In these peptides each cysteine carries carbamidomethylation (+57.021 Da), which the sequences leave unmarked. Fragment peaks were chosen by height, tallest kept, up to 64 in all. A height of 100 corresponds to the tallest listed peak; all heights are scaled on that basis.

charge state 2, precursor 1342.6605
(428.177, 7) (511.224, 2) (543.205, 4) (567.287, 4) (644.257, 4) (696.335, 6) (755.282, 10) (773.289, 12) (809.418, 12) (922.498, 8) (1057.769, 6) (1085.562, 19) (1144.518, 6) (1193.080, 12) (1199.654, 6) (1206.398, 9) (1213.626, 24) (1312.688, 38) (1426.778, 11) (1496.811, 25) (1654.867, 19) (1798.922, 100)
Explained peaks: 428.177 b4 | 543.205 b5 | 567.287 y4 | 644.257 b6 | 696.335 y5 | 755.282 b7-H2O | 773.289 b7 | 809.418 y6 | 922.498 y7 | 1085.562 y8 | 1213.626 y9 | 1312.688 y10 | 1496.811 y12 | 1654.867 y14 | 1798.922 y16
What it could be:
  DPNTDTEIGSSAAIVQYLLETYQR (confidence 99%)
Chemical formula: C116H182N30O43
Precursor mass error: +3.3 ppm
Intensity explained: 85%
Bonds covered: 14 of 23
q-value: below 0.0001
Species: Toxoplasma gondii
Observed mass: 2683.306 Da
Order not fixed by the main ion series: D1-T4, G9-S10, S11-A12, A13-I14, T21-R24

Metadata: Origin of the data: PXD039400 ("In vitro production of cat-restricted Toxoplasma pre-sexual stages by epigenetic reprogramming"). The study covers Homo sapiens and Toxoplasma gondii RH. Sample details: strain: RH AP2XII-1 mAID / AP2XI-2 mAID; material: infected human foreskin fibroblast cells; genotype: AP2XII-1 and AP2XI-2 conditional double knockdown (auxin-inducible degron); treatment: indole-3-acetic acid (AP2 depletion); time: 48 h; medium: DMEM with 10% fetal bovine serum. Protease: trypsin. Spectra from Q Exactive HF.